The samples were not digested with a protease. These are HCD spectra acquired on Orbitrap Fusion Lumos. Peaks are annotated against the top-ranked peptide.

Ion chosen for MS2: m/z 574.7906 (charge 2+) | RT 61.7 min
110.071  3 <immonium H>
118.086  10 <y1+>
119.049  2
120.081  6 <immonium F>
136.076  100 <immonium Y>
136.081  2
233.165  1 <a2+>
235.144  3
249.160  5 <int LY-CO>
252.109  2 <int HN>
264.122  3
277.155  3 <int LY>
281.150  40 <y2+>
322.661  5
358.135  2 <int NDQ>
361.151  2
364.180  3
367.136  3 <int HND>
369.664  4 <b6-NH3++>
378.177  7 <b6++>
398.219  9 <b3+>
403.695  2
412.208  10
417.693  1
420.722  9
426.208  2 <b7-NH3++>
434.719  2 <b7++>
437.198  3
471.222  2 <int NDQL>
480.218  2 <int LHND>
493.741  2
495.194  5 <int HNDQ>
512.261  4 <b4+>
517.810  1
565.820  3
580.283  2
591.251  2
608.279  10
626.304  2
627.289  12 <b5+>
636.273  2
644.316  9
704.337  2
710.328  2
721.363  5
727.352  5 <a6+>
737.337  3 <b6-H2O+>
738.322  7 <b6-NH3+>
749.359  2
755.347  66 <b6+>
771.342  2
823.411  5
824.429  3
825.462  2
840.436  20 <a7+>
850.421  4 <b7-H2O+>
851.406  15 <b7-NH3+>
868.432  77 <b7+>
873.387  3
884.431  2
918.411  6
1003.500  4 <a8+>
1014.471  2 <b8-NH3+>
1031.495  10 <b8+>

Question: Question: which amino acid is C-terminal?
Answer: The residue is valine (V).

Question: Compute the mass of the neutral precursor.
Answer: 1147.567 Da [(m/z − 1.00728) × 2].

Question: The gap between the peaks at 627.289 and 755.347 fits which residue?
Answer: It works out to 128.058, which fits glutamine (Q) (residue mass 128.059).

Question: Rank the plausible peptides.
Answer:
* FLHNDQLYV (confidence 99%)

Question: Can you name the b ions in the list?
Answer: b3, b4, b5, b6, b7 and b8.

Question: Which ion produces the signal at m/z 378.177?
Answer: m/z 378.177 = b6++; the first 6 residues (FLHNDQ), charge 2+.